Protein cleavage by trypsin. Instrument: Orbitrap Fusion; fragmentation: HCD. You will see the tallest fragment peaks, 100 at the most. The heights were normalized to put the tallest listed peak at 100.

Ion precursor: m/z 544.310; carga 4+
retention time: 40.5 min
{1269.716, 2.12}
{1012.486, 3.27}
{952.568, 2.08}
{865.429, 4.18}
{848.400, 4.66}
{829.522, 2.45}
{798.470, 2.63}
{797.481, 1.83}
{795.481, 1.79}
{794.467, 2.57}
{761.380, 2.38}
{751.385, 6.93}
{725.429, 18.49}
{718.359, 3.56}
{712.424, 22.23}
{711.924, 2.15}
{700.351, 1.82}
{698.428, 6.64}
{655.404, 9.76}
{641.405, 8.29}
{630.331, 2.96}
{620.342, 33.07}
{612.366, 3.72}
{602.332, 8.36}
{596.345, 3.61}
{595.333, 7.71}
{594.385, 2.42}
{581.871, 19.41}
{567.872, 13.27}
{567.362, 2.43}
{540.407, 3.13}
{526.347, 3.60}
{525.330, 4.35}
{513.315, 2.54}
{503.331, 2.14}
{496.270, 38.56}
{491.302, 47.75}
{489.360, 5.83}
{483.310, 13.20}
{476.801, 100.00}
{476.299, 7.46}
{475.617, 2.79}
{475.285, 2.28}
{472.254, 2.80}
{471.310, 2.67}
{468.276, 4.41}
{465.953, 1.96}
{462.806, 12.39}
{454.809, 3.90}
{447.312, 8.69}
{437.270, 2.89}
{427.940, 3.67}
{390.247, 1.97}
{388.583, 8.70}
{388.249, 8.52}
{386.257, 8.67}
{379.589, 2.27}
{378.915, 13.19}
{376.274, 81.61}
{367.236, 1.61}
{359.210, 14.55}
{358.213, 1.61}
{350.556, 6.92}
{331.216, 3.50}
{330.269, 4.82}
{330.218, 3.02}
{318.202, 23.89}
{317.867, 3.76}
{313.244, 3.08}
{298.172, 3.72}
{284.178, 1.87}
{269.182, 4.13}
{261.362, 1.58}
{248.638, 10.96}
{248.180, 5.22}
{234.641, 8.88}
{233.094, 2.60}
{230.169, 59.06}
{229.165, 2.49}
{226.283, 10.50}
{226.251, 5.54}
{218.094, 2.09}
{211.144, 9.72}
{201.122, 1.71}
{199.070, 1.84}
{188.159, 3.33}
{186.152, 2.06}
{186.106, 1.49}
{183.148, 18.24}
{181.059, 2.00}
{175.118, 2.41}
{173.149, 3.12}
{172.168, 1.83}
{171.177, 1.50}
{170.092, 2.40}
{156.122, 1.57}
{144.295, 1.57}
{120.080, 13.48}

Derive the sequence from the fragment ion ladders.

Precursor: m/z 544.310; charge: 4+; neutral mass: 2173.211 Da.

We read the y series from the C-terminus, starting from water plus a proton (19.018):
y1 376.274: +357.256 = K(+229.16)
y2 491.302: +115.028 = D
y3 620.342: +129.040 = E
y4 751.385: +131.043 = M
y5 865.429: +114.044 = N
y6 1012.486: +147.057 = F
Mass difference, last y ion to MH+: 1161.73 = an unresolved gap

Stepping through the b ions from the N-terminus, beginning from a proton (1.007):
b1 359.210: +358.203 = E with the terminal +229.16
b2 496.270: +137.060 = H
b3 595.333: +99.063 = V

Across the two ladders, b 595.333 to the complement of y 1012.486: 567.41 = an unresolved gap

Partial sequence: (+229.16)-EHV[567.41]FNMEDK(+229.16).

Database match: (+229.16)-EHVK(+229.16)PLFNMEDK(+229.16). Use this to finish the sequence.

567.41: K(+229.16)PL, 567.395 by calculation
Total: 2173.217 Da calculated, 2173.211 Da from the precursor.

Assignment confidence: confident
Interpreted peaks: 376.274 y1 | 491.302 y2 | 620.342 y3 | 751.385 y4 | 865.429 y5 | 1012.486 y6 | 359.210 b1 | 496.270 b2 | 248.638 b2^2 | 595.333 b3 | 298.172 b3^2 | 476.801 b4^2 | 318.202 b4^3 | 525.330 b5^2 | 350.556 b5^3 | 581.871 b6^2 | 388.249 b6^3 | 655.404 b7^2 | 437.270 b7^3 | 712.424 b8^2 | 475.285 b8^3 | 602.332 y3-H2O | 848.400 y5-NH3 | 331.216 a1 | 468.276 a2 | 183.148 internal PL-CO | 211.144 internal PL | 358.213 internal PLF | 472.254 internal PLFN | 120.080 Imm-F | 230.169 cleaved tag | 388.583 b6^3 isotope | 475.617 b8^3 isotope